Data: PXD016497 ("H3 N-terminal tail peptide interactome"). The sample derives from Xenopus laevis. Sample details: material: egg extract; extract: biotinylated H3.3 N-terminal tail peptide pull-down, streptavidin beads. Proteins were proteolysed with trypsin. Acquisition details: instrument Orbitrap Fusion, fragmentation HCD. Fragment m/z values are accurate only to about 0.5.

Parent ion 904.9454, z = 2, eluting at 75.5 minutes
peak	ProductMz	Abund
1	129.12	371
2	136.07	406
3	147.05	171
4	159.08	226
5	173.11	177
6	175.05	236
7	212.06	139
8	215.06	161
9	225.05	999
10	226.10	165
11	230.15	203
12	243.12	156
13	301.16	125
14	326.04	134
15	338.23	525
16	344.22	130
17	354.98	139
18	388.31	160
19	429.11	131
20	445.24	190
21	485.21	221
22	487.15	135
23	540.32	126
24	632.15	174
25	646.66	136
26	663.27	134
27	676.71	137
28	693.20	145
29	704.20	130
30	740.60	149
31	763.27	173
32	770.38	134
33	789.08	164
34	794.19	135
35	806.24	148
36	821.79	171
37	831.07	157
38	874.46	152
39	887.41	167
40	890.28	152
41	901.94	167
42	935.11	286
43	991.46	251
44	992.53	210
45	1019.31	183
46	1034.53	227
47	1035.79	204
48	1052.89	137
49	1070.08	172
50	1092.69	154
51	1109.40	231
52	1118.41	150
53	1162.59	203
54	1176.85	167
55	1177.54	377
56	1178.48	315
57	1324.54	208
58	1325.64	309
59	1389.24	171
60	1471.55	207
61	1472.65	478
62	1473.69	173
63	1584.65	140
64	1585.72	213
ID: SHIFFWTWSGNSLAR (near certain, 99%)
Modifications: none; Calculated monoisotopic mass: 1807.8794 Da; Error: -1.8 ppm; Bond coverage: 8 of 14; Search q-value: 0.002; Precursor neutral mass: 1807.876 Da; Stretches of unproven order: S1-H2, S9-A14
Fragment matches: 159.08 = imm(W), 175.05 = y1, 225.05 = b2, 338.23 = b3, 429.11 = y4-17, 485.21 = b4, 632.15 = b5, 704.20 = y7, 890.28 = y8, 991.46 = y9, 1177.54 = y10, 1178.48 = y10 isotope, 1324.54 = y11, 1471.55 = y12, 1584.65 = y13